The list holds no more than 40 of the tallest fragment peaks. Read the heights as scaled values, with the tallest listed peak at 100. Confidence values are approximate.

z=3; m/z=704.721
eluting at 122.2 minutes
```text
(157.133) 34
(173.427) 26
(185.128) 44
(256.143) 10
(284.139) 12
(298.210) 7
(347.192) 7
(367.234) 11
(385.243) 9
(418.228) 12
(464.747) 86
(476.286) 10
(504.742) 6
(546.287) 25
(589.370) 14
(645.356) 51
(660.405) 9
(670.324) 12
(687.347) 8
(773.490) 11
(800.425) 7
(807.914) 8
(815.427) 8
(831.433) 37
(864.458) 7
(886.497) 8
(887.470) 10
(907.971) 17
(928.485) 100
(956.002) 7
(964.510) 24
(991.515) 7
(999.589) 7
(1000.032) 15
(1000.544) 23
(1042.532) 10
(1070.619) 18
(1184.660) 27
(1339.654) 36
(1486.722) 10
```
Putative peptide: IALSLKFPEANPWVQAAEK
Estimated confidence: 0.99
PTMs: none; Explained intensity: 85%; Bond coverage: 15 of 18; Measured neutral mass: 2111.141 Da
Peaks accounted for: 157.133 (a2), 185.128 (b2), 256.143 (int PW-CO), 284.139 (int PW), 298.210 (b3), 347.192 (y3), 367.234 (b4-H2O), 385.243 (b4), 418.228 (y4), 464.747 (y8 2+), 476.286 (int SLKF), 546.287 (y5), 645.356 (y6), 670.324 (y12 2+), 773.490 (b7), 807.914 (y14 2+), 831.433 (y7), 864.458 (y15 2+), 907.971 (y16 2+), 928.485 (y8), 956.002 (y17-NH3 2+), 964.510 (y17 2+), 991.515 (y18-NH3 2+), 999.589 (b9), 1000.032 (y18 2+), 1042.532 (y9), 1070.619 (b10), 1184.660 (b11), 1339.654 (y12), 1486.722 (y13)

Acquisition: Study of urolithin metabolism by gut Enterocloster species. Cultures of E. asparagiformis, E. citroniae and E. pacaense were treated with urolithin M6 or DMSO vehicle, and untargeted proteomics was used to find proteins induced by the urolithin, leading to a 10-hydroxy urolithin dehydroxylase operon (uxd). Recorded for this sample: material: cell lysate; treatment: vehicle (DMSO); time: 4 h. Peptides were generated by digestion with trypsin. Measurements were performed with Orbitrap Fusion as the instrument.